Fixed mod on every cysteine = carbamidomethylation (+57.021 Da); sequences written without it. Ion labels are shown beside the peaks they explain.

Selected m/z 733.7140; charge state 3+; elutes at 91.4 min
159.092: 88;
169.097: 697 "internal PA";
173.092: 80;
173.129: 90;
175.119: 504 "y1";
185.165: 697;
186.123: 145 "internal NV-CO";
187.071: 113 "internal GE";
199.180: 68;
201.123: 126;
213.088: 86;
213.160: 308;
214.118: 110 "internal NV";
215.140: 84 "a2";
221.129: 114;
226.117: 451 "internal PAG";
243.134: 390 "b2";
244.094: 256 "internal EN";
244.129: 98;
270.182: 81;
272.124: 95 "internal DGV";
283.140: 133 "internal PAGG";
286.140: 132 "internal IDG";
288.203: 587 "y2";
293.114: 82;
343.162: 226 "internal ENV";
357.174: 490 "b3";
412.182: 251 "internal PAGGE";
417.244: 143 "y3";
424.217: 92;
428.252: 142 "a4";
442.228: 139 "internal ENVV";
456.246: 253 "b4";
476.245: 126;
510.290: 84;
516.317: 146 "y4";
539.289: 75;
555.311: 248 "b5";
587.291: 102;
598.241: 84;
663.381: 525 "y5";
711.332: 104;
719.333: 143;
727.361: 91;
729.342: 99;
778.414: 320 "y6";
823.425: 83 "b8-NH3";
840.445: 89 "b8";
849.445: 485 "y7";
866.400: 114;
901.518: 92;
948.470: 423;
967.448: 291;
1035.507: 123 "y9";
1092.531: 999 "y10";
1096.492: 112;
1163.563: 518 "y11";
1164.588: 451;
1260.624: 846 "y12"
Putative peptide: IENVVIDGVPAGGEADFVELR
Confidence in the match: near certain, 99%
Mods: none
Calculated monoisotopic mass: 2198.1219 Da
Precursor error: -0.8 ppm
Bonds covered: 16 of 20
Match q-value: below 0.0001
Observed mass: 2198.120 Da
Order not fixed by the main ion series: I1-E2, I6-G8, G13-E14
Likely co-fragmented peptide: VISLDDAVGAYETFDQGSANK (3+), giving 213.160 b2, 476.245 y5, 719.333 y7, 866.400 y8, 967.448 y9, 1096.492 y10

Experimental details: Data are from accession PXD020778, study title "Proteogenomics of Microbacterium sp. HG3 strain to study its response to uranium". The sample comes from Microbacterium sp. Experimental condition: strain: HG3. The protein sample was treated with trypsin for digestion. Note that the instrument was Q Exactive HF.